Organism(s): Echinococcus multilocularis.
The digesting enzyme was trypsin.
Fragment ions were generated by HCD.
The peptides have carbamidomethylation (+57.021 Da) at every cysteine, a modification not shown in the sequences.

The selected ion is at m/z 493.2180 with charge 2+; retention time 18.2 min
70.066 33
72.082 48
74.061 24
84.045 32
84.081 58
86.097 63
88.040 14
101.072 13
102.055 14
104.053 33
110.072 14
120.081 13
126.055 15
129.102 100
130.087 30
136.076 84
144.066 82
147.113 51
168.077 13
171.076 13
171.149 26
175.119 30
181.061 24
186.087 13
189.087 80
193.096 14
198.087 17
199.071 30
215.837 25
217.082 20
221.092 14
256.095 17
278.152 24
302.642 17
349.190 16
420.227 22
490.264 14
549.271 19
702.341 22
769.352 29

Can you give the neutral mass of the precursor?
984.421 Da, calculated as (m/z − 1.00728) × 2.

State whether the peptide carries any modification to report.
No.

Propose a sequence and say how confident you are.
DTGYEAAMK
Confidence: 0.99
Other contenders: none found

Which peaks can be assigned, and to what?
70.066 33 ?
72.082 48 ?
74.061 24 imm(T)
84.045 32 imm(E-H2O)
84.081 58 imm(K-NH3)
86.097 63 ?
88.040 14 a1
101.072 13 ?
102.055 14 imm(E)
104.053 33 imm(M)
110.072 14 ?
120.081 13 ?
126.055 15 ?
129.102 100 y1-H2O
130.087 30 y1-NH3
136.076 84 imm(Y)
144.066 82 ?
147.113 51 y1
168.077 13 ?
171.076 13 ?
171.149 26 ?
175.119 30 ?
181.061 24 ?
186.087 13 ?
189.087 80 a2
193.096 14 ?
198.087 17 ?
199.071 30 b2-H2O
215.837 25 ?
217.082 20 b2
221.092 14 ?
256.095 17 b3-H2O
278.152 24 y2
302.642 17 ?
349.190 16 y3
420.227 22 y4
490.264 14 ?
549.271 19 y5
702.341 22 ?
769.352 29 y7

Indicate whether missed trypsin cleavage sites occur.
Count: 0.

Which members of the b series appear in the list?
b2.

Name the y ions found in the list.
y1, y2, y3, y4, y5 and y7.